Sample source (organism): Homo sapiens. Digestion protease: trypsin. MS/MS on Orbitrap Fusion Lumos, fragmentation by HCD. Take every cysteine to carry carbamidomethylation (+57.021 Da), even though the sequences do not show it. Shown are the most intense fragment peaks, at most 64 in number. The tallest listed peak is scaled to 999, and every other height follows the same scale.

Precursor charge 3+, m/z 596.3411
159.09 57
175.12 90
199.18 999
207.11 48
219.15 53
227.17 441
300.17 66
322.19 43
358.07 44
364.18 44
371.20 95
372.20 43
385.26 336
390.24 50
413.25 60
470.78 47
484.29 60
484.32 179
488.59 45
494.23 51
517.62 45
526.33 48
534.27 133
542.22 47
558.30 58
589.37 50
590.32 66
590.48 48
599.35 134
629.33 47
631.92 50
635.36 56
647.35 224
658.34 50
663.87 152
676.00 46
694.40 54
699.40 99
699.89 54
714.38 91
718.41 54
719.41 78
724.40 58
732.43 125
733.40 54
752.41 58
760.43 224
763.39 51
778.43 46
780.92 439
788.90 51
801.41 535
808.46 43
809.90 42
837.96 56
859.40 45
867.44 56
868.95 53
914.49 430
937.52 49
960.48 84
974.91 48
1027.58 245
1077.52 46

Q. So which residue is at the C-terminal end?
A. That is arginine (R).

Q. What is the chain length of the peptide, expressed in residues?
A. It has 15 residues.

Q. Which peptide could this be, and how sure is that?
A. LIYAGK[+114.0429]ILSDDVPIR
How sure: 0.99

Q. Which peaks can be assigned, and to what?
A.
175.12 → y1 +R
385.26 → y3 +PI
484.32 → y4 +V
599.35 → y5 +D
714.38 → y6 +D
801.41 → y7 +S
914.49 → y8 +L
1027.58 → y9 +I
635.36 → y10(2+) +K[+114.0429]
663.87 → y11(2+) +G
780.92 → y13(2+) +YA
227.17 → b2 +LI
390.24 → b3 +Y
760.43 → b6 +AGK[+114.0429]
199.18 → a2
300.17 → int(GK[+114.0429])
371.20 → int(AGK[+114.0429])
413.25 → int(GK[+114.0429]I)
484.29 → int(AGK[+114.0429]I)
526.33 → int(GK[+114.0429]IL)
534.27 → int(YAGK[+114.0429])